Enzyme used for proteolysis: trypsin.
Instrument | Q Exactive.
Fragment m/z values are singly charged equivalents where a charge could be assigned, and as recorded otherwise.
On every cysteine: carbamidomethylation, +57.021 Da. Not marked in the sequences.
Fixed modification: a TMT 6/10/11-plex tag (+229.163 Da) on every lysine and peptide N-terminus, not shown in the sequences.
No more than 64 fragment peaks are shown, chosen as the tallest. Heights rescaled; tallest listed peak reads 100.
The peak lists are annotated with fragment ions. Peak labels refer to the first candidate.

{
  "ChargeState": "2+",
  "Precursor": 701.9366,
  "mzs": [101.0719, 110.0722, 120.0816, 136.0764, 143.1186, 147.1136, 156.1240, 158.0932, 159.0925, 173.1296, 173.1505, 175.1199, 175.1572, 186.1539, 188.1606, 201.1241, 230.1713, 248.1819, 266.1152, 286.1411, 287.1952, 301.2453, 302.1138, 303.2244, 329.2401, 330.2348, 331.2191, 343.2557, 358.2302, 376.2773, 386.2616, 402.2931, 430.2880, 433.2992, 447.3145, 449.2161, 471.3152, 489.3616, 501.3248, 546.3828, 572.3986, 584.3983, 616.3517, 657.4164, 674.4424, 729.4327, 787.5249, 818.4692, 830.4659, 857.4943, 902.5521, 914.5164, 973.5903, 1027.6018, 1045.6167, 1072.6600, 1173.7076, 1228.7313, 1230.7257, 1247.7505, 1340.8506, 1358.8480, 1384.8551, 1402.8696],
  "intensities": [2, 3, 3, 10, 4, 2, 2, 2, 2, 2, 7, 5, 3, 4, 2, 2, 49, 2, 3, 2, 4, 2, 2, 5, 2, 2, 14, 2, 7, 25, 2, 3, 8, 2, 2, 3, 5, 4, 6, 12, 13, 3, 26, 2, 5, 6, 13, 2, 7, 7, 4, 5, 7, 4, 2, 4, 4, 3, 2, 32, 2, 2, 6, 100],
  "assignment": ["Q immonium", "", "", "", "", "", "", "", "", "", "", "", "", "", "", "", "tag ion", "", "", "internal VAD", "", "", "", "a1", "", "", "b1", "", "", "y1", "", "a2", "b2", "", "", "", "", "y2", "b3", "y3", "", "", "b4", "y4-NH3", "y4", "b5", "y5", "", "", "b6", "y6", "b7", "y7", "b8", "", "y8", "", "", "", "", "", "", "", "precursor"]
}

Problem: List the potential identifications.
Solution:
  TVADLQGLK | almost certain

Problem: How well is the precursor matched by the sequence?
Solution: theoretical_mz=701.9371; error=-0.8 ppm.

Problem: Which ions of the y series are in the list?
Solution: y1, y2, y3, y4, y5, y6, y7 and y8.